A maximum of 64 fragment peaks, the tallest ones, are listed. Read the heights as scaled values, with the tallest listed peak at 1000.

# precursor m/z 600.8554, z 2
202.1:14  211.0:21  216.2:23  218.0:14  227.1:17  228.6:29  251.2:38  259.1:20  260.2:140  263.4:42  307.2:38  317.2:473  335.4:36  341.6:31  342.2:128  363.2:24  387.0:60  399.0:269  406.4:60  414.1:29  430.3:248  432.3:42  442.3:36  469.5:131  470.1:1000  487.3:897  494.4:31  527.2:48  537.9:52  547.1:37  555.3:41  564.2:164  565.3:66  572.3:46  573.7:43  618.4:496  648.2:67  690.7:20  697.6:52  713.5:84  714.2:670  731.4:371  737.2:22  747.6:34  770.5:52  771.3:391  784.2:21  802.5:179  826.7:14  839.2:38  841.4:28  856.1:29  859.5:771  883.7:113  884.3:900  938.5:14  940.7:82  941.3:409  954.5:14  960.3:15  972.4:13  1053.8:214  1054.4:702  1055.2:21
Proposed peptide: (fo)-SLLGALMGIGLK [90%]
Modified residues: formylation on the N-terminus
Formula: C54H97N13O15S
Error: +1.2 ppm
Explained intensity: 81%
Cleavages seen: 9 of 11
Species: Bacillus subtilis
Order taken from the database: S1-L3
Assigned peaks: 211.0 = b2-H2O | 260.2 = y2 | 317.2 = y3 | 342.2 = b3 | 399.0 = b4 | 430.3 = y4 | 442.3 = a5 | 470.1 = b5 | 487.3 = y5 | 555.3 = a6 | 618.4 = y6 | 713.5 = y7-H2O | 714.2 = b7 | 731.4 = y7 | 771.3 = b8 | 802.5 = y8 | 859.5 = y9 | 884.3 = b9 | 941.3 = b10 | 1054.4 = b11 | 1055.2 = b11 iso1

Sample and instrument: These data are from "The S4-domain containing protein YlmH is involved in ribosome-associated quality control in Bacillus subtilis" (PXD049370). Source species: Bacillus subtilis subsp. subtilis str. 168. Experimental condition: strain: 168; material: cells; medium: LB; extract: anti-FLAG affinity pull-down, in-gel tryptic digest. The enzyme used for digestion was trypsin. The measurements were made on Q Exactive Plus. Fragment m/z values are accurate only to about 0.5.